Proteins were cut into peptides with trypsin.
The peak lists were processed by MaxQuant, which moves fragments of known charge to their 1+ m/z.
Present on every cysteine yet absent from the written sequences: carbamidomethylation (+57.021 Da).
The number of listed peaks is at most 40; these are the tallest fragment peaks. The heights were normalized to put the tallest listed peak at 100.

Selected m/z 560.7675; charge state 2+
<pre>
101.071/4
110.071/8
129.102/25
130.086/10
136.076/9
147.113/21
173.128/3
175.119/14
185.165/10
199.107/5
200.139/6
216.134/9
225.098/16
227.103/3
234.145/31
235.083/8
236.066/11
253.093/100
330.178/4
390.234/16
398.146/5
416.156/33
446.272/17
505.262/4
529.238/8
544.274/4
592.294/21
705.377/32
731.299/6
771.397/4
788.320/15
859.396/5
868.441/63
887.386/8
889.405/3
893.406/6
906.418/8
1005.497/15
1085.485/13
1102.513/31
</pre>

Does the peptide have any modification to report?
No modification to report.

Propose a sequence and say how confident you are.
1. DHYLSDGVSK, 0.99

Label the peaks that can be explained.
y1 = 147.113; y2 = 234.145; y4 = 390.234; y5 = 505.262; y6 = 592.294; y7 = 705.377; y8 = 868.441; y9 = 1005.497; b2 = 253.093; b3 = 416.156; b4 = 529.238; b6 = 731.299; b7 = 788.320; b8 = 887.386; y1-H2O = 129.102; y1-NH3 = 130.086; y2-H2O = 216.134; b2-H2O = 235.083; b3-H2O = 398.146; a2 = 225.098; a8 = 859.396; imm(H) = 110.071; imm(Y) = 136.076